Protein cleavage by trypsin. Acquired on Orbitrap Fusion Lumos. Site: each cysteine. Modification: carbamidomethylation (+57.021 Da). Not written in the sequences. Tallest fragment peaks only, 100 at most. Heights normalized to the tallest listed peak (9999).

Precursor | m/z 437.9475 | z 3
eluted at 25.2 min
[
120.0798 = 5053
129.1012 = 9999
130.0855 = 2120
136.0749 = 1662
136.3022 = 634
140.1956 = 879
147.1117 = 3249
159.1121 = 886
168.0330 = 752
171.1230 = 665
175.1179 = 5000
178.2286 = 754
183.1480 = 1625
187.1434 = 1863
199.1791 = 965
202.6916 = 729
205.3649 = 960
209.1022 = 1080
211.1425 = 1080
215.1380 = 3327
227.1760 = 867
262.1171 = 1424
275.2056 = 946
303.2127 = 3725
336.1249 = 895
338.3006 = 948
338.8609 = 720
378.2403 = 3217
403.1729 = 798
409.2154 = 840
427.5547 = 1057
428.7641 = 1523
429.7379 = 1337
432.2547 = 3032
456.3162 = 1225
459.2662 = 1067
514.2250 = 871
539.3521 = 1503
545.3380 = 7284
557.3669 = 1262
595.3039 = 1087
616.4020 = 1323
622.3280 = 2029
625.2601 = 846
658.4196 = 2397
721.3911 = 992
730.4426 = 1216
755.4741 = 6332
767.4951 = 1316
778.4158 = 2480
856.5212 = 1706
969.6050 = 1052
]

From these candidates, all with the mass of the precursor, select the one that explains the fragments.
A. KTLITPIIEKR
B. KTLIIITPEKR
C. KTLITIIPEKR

A, KTLITPIIEKR. Matched b and y ion counts: 13 for A, 7 for B and 10 for C.

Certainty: secure
Annotated peaks:
* 545.3380 = y4
* 755.4741 = y6
* 175.1179 = y1
* 303.2127 = y2
* 215.1380 = internal TL
* 378.2403 = y6^2+
* 432.2547 = y3
* 658.4196 = y5
* 187.1434 = internal TL-28
* 856.5212 = y7
* 183.1480 = internal PI-28
* 428.7641 = y7^2+
* 539.3521 = b5-18
* 767.4951 = b7
* 557.3669 = b5
* 456.3162 = b4
* 211.1425 = internal PI
* 969.6050 = y8
* 199.1791 = internal LI-28
* 227.1760 = internal LI